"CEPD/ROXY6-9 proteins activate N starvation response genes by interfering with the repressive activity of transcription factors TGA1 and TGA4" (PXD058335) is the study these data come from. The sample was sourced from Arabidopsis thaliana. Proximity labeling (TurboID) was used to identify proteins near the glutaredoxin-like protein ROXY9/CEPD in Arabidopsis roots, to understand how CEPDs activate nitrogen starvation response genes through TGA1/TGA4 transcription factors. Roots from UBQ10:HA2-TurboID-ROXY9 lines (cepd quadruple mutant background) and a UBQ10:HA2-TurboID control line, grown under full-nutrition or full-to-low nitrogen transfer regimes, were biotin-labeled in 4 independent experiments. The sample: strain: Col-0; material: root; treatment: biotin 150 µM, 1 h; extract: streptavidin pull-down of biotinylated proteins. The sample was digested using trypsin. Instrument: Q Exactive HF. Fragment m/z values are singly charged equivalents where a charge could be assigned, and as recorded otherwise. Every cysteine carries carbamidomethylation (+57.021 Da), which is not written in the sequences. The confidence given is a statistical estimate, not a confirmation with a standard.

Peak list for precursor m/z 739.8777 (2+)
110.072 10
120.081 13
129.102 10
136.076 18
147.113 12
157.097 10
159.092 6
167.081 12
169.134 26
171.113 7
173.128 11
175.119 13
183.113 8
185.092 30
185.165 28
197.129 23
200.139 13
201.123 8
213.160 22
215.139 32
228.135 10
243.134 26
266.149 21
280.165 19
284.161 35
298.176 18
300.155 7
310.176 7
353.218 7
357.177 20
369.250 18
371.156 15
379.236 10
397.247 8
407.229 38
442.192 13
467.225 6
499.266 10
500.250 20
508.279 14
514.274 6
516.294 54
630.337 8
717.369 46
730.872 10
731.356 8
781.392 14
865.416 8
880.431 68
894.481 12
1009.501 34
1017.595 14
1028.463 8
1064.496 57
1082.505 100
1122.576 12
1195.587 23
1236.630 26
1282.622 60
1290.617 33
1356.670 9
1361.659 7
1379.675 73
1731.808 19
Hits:
  LENLDLCLTPYK (90%)
Error: -5.3 ppm | Bonds covered: 9 of 11 | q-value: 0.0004
Peaks accounted for:
y1-H2O+ 129.102
Y immonium 136.076
y1+ 147.113
a2+ 215.139
b2+ 243.134
y2+ 310.176
b3+ 357.177
y3+ 407.229
y4+ 508.279
p-H2O++ 730.872
y6+ 781.392
y7+ 894.481
y8+ 1009.501
y10+ 1236.630